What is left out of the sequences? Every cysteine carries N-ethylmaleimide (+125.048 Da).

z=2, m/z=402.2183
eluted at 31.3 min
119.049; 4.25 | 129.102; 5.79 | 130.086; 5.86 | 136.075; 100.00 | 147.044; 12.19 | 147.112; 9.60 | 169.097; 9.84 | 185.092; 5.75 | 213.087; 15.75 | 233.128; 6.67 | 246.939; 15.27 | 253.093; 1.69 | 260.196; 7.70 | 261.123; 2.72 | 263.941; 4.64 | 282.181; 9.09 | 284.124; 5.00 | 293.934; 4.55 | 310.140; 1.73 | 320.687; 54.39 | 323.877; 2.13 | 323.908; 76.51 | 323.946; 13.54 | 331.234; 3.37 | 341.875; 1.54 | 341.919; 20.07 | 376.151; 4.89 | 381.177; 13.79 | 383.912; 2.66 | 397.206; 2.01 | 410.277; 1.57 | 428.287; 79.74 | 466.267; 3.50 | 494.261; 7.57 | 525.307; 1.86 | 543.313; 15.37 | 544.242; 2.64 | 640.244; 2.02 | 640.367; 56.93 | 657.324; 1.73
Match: YPDPAIK
P(correct): 99%
Modifications: none
Calculated monoisotopic mass: 802.4225 Da
Precursor error: -0.6 ppm
Explained intensity: 72%
Bonds covered: 6 of 6
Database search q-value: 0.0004
Peaks accounted for: [(147.11, "y(1)"), (260.20, "y(2)"), (331.23, "y(3)"), (428.29, "y(4)"), (543.31, "y(5)"), (640.37, "y(6)"), (320.69, "y(6)^2+"), (261.12, "b(2)"), (376.15, "b(3)"), (544.24, "b(5)"), (657.32, "b(6)"), (129.10, "y(1)-H2O"), (130.09, "y(1)-NH3"), (410.28, "y(4)-H2O"), (525.31, "y(5)-H2O"), (233.13, "a(2)"), (169.10, "internal-PA"), (185.09, "internal-PD-CO"), (213.09, "internal-PD"), (282.18, "internal-PAI"), (284.12, "internal-DPA"), (310.14, "internal-PDP"), (381.18, "internal-PDPA"), (397.21, "internal-DPAI"), (494.26, "internal-PDPAI"), (136.08, "immonium Y")]

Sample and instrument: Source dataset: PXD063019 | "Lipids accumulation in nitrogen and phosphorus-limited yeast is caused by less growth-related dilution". Species listed for the study: Yarrowia lipolytica and Rhodotorula toruloides. Conditions of this sample: strain: IFO0880; material: cells; method: label-free data-dependent acquisition, Orbitrap Fusion Lumos. Cleaved with trypsin. These are HCD spectra.